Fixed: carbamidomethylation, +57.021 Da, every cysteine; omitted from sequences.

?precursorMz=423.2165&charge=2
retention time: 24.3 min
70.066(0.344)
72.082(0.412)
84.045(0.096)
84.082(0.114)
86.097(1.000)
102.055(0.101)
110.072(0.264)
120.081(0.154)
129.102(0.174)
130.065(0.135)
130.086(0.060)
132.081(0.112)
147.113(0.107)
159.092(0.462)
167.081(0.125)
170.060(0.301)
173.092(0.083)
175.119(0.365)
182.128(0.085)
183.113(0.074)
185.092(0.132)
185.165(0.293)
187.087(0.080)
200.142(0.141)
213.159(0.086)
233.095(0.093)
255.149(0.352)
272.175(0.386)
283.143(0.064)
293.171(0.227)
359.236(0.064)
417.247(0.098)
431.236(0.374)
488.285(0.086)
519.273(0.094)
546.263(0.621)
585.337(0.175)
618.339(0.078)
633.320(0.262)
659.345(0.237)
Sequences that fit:
#1 WLDGGAAR 99%
Modified residues: none
Molecular formula: C37H56N12O11
Calculated monoisotopic mass: 844.4192 Da
Matched intensity: 40%
Bond coverage: 4 of 7
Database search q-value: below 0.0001
Source protein: Cytochrome P450 family protein (MXAN_1743, Q1DBI0)
Protein positions: 381-388
Precursor neutral mass: 844.418 Da
Order not fixed by the main ion series: G4-A7
Fragment assignments:
70.066(0.344) unassigned
72.082(0.412) unassigned
84.045(0.096) unassigned
84.082(0.114) unassigned
86.097(1.000) immonium L/I
102.055(0.101) unassigned
110.072(0.264) unassigned
120.081(0.154) unassigned
129.102(0.174) unassigned
130.065(0.135) unassigned
130.086(0.060) unassigned
132.081(0.112) unassigned
147.113(0.107) unassigned
159.092(0.462) immonium W
167.081(0.125) unassigned
170.060(0.301) unassigned
173.092(0.083) unassigned
175.119(0.365) y1
182.128(0.085) unassigned
183.113(0.074) unassigned
185.092(0.132) unassigned
185.165(0.293) unassigned
187.087(0.080) unassigned
200.142(0.141) unassigned
213.159(0.086) unassigned
233.095(0.093) unassigned
255.149(0.352) unassigned
272.175(0.386) a2
283.143(0.064) unassigned
293.171(0.227) unassigned
359.236(0.064) unassigned
417.247(0.098) unassigned
431.236(0.374) y5
488.285(0.086) unassigned
519.273(0.094) unassigned
546.263(0.621) y6
585.337(0.175) unassigned
618.339(0.078) unassigned
633.320(0.262) unassigned
659.345(0.237) y7

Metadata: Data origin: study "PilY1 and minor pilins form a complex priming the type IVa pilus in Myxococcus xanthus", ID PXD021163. The biological source of the sample is Myxococcus xanthus DK 1622. Proteolysis was carried out with trypsin. Data were collected on Q Exactive.